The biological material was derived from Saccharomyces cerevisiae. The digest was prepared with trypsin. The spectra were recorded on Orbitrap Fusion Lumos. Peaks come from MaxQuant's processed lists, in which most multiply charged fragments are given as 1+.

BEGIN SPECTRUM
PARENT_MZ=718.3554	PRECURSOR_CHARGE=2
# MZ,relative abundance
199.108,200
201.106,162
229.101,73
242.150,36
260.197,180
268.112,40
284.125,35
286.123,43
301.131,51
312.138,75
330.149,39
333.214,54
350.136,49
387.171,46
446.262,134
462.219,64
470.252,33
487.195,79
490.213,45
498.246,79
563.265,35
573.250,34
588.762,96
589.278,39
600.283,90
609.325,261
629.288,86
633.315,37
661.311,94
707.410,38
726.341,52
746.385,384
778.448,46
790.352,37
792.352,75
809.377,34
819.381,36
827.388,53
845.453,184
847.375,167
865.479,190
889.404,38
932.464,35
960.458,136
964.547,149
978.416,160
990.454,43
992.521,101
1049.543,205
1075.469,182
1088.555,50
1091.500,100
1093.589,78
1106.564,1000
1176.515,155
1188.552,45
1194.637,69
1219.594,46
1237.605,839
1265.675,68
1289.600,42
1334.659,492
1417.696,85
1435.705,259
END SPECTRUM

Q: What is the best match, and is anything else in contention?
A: {"TPMGGFVHYGEIK": "99%"}

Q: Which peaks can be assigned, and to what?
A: 260.197: y2, 446.262: y4, 609.325: y5, 746.385: y6, 845.453: y7, 992.521: y8, 1049.543: y9, 1106.564: y10, 1237.605: y11, 1334.659: y12, 199.108: b2, 330.149: b3, 387.171: b4, 827.388: b8, 990.454: b9, 1176.515: b11, 588.762: b11 2+, 1289.600: b12, 1088.555: y10-H2O, 1219.594: y11-H2O, 312.138: b3-H2O, 573.250: b6-H2O, 809.377: b8-H2O, 1435.705: prec, 201.106: int(PM-CO), 229.101: int(PM), 286.123: int(PMG), 301.131: int(HY), 350.136: int(YGE), 487.195: int(HYGE), 490.213: int(PMGGF), 589.278: int(PMGGFV)

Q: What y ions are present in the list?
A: y2, y4, y5, y6, y7, y8, y9, y10, y11 and y12.

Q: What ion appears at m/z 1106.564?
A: m/z 1106.564 is assigned as y10, that is, the last 10 residues (GGFVHYGEIK), charge 1+.

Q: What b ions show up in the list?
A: b2, b3, b4, b8, b9, b11 and b12.